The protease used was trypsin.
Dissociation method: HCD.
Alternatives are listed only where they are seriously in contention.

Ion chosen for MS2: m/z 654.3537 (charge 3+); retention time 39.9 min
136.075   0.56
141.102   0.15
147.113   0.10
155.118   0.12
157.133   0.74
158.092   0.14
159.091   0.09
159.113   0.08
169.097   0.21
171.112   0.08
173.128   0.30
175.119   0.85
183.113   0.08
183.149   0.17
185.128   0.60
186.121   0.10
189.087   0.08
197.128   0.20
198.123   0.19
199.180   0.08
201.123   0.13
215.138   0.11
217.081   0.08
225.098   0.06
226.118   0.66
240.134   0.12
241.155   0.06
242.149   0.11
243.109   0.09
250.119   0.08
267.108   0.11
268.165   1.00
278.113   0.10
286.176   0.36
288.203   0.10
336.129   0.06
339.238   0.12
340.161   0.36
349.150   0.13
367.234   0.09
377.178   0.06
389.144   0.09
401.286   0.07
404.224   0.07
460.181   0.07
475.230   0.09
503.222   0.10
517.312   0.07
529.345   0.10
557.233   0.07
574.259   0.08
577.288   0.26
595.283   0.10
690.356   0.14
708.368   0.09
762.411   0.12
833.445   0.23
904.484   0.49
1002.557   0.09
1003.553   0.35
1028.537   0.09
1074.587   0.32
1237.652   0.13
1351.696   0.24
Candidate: ALTVPQNYAVAAK[Carbamidomethyl]SLSDR
Confidence in the match: probable
Theoretical neutral mass: 1960.0378 Da
Precursor mass error: +0.8 ppm
Share of listed intensity explained: 76%
Bond coverage: 12 of 17
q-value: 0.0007
Neutral mass: 1960.039 Da
Peak assignments: immonium Y = 136.075; a2 = 157.133; y1-NH3 = 158.092; internal-AV = 171.112; internal-TV-CO = 173.128; y1 = 175.119; internal-TV-H2O = 183.113; b2 = 185.128; internal-VP = 197.128; internal-PQ-CO = 198.123; internal-TV = 201.123; internal-LT = 215.138; internal-PQ = 226.118; internal-AVA = 242.149; internal-QN = 243.109; internal-NY-CO = 250.119; b3-H2O = 268.165; internal-NY = 278.113; b3 = 286.176; internal-PQN = 340.161; internal-NYA = 349.150; b4-H2O = 367.234; y3 = 377.178; internal-PQNY = 503.222; internal-PQNYA = 574.259; y5 = 577.288; y6 = 762.411; y7 = 833.445; y8 = 904.484; y9 = 1003.553; y10 = 1074.587; y11 = 1237.652; y12 = 1351.696